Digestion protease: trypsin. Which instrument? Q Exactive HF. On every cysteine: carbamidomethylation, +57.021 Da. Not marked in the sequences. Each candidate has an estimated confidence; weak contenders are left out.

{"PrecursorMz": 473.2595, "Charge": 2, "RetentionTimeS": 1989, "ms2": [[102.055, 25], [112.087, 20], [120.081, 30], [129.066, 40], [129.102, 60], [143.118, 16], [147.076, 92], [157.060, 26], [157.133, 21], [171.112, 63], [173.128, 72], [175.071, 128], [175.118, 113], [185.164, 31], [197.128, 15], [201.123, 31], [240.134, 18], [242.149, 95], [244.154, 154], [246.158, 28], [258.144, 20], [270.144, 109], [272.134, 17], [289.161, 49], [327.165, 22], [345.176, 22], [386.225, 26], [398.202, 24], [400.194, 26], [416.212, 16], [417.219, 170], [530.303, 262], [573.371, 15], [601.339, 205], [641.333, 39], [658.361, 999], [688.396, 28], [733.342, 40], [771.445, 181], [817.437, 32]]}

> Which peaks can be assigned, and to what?
175.118,y1+ +R
289.161,y2+ +N
417.219,y3+ +Q
530.303,y4+ +I
601.339,y5+ +A
658.361,y6+ +G
771.445,y7+ +L
386.225,y7++
175.071,b2+ +SS
345.176,b4+ +LG
416.212,b5+ +A
272.134,y2-NH3+
400.194,y3-NH3+
641.333,y6-NH3+
157.060,b2-H2O+
270.144,b3-H2O+
327.165,b4-H2O+
398.202,b5-H2O+
147.076,a2+
129.066,internal GA
143.118,internal LG-CO
171.112,internal LG
173.128,internal SL-CO
201.123,internal SL
240.134,internal SLG-H2O
242.149,internal IQ
258.144,internal SLG
112.087,immonium R-NH3

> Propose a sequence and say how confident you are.
SSLGAIQNR
Match probability: 0.99

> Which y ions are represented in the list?
y1, y2, y3, y4, y5, y6 and y7.

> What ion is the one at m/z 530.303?
The ion at m/z 530.303 is y4+, corresponding to the last 4 residues (IQNR), charge 1+.

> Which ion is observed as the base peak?
Ion: y6+. m/z: 658.361. Corresponds to the last 6 residues (GAIQNR), charge 1+.

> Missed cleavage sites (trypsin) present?
No missed sites.